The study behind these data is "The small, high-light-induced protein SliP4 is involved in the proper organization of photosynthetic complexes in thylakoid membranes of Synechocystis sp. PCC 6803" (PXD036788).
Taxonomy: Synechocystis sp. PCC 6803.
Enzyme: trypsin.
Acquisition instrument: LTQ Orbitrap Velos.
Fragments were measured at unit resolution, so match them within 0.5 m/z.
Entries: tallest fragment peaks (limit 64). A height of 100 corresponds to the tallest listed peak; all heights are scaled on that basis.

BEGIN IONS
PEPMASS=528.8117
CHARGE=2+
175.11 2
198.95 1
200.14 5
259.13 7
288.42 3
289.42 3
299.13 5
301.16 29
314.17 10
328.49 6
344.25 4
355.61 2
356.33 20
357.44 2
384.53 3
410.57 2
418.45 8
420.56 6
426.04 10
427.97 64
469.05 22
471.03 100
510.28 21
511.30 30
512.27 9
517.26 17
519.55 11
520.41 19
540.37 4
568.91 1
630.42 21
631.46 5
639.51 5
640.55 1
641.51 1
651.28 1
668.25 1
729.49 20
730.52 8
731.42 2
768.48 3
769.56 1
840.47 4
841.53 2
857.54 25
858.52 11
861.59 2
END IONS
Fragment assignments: 418.45 -> y3; 517.26 -> y4; 259.13 -> y4²⁺; 630.42 -> y5; 729.49 -> y6; 857.54 -> y7; 200.14 -> b2; 540.37 -> b5; 639.51 -> b6; 768.48 -> b7; 356.33 -> y6-H2O²⁺; 840.47 -> y7-NH3; 631.46 -> y5+i; 640.55 -> b6+i; 730.52 -> y6+i; 769.56 -> b7+i; 841.53 -> y7-NH3+i; 858.52 -> y7+i
Candidate: AKQVLVENR
Estimated confidence: 99%
Modifications: none
Elemental formula: C45H81N15O14
Mass error: +0.1 ppm
Intensity explained: 31%
Backbone bonds with an ion: 6 of 8
Protein match: ATP-dependent zinc metalloprotease FtsH 3 (ftsH3, P72991)
Residues: 572-580
Organism: Synechocystis sp.